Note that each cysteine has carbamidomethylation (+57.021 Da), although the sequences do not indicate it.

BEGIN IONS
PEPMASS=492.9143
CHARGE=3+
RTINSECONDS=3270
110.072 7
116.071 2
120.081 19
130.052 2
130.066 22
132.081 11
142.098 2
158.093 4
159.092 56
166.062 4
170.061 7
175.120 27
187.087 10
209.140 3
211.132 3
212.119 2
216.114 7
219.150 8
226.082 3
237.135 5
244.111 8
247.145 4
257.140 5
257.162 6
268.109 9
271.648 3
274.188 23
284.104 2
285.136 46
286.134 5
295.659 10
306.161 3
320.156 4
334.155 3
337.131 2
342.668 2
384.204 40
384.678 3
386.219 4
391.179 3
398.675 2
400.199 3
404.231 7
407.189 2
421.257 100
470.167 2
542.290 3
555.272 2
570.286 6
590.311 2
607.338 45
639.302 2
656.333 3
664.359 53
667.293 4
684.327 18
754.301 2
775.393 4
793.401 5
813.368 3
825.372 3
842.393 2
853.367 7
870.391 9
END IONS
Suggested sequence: FHVWNEGWFVR
Confidence in the match: confident, 99%
Modified residues: none
Monoisotopic mass: 1475.7099 Da
Error: +7.6 ppm
Intensity explained: 83%
Backbone bonds with an ion: 9 of 10
Observed mass: 1475.721 Da
Stretches of unproven order: F1-H2
What each peak is: 110.072 H immonium, 120.081 F immonium, 158.093 y1-NH3, 159.092 W immonium, 175.120 y1, 209.140 internal-HV-CO, 211.132 y3 2+, 216.114 internal-GW-CO, 219.150 internal-FV-CO, 237.135 internal-HV, 244.111 internal-GW, 247.145 internal-FV, 257.140 a2, 257.162 y2-NH3, 274.188 y2, 285.136 b2, 295.659 y4-NH3 2+, 334.155 b5-NH3 2+, 342.668 b5 2+, 384.204 b3, 391.179 internal-GWF, 398.675 b6-NH3 2+, 400.199 internal-VWN, 404.231 y3-NH3, 407.189 b6 2+, 421.257 y3, 542.290 a4, 570.286 b4, 590.311 y4-NH3, 607.338 y4, 656.333 a5, 664.359 y5, 684.327 b5, 775.393 y6-H2O, 793.401 y6, 813.368 b6, 842.393 a7, 853.367 b7-NH3, 870.391 b7

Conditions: The biological material was derived from Homo sapiens. The technique used to fragment the peptides was HCD.